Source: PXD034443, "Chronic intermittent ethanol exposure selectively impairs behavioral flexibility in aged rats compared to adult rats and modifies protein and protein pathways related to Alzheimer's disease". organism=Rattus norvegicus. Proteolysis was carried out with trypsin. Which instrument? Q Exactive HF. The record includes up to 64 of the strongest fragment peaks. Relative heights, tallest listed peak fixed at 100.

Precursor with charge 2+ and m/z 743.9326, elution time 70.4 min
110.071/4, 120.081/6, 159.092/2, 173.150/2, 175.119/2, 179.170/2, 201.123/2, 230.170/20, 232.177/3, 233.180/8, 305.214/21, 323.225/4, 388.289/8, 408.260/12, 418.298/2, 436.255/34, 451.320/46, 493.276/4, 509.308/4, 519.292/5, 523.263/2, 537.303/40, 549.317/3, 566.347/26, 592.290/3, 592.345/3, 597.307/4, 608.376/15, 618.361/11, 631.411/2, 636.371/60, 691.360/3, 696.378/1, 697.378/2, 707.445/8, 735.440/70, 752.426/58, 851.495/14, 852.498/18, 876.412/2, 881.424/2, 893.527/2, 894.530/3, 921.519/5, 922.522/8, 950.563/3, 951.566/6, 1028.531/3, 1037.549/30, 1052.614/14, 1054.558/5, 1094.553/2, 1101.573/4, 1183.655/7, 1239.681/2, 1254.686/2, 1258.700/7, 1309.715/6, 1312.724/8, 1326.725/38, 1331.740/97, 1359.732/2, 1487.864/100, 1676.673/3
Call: [TMTpro]-MTVVWDK[TMTpro] [99%]
PTMs: a TMTpro tag on the N-terminus and a TMTpro tag on K7
Formula: C56[13C]14H113N11[15N]4O17S
Calculated monoisotopic mass: 1485.8511 Da
Matched intensity: 49%
Backbone bonds with an ion: 6 of 6
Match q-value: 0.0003
From protein: Dihydropyrimidinase-related protein 1 (Crmp1, Q62950)
Location: 362-368
Order not shown by the fragments: none
Explained peaks:
110.071/4 ?, 120.081/6 ?, 159.092/2 imm. W, 173.150/2 ?, 175.119/2 ?, 179.170/2 ?, 201.123/2 internal TV, 230.170/20 ?, 232.177/3 ?, 233.180/8 ?, 305.214/21 intact tag, 323.225/4 ?, 388.289/8 ?, 408.260/12 a(1), 418.298/2 ?, 436.255/34 b(1), 451.320/46 y(1), 493.276/4 ?, 509.308/4 a(2), 519.292/5 b(2)-H2O, 523.263/2 ?, 537.303/40 b(2), 549.317/3 y(2)-NH3, 566.347/26 y(2), 592.290/3 ?, 592.345/3 ?, 597.307/4 ?, 608.376/15 a(3), 618.361/11 b(3)-H2O, 631.411/2 ?, 636.371/60 b(3), 691.360/3 ?, 696.378/1 ?, 697.378/2 ?, 707.445/8 a(4), 735.440/70 b(4), 752.426/58 y(3), 851.495/14 y(4), 852.498/18 ?, 876.412/2 ?, 881.424/2 ?, 893.527/2 a(5), 894.530/3 ?, 921.519/5 b(5), 922.522/8 ?, 950.563/3 y(5), 951.566/6 ?, 1028.531/3 ?, 1037.549/30 ?, 1052.614/14 ?, 1054.558/5 ?, 1094.553/2 ?, 1101.573/4 ?, 1183.655/7 ?, 1239.681/2 ?, 1254.686/2 ?, 1258.700/7 ?, 1309.715/6 ?, 1312.724/8 ?, 1326.725/38 ?, 1331.740/97 ?, 1359.732/2 ?, 1487.864/100 ?, 1676.673/3 ?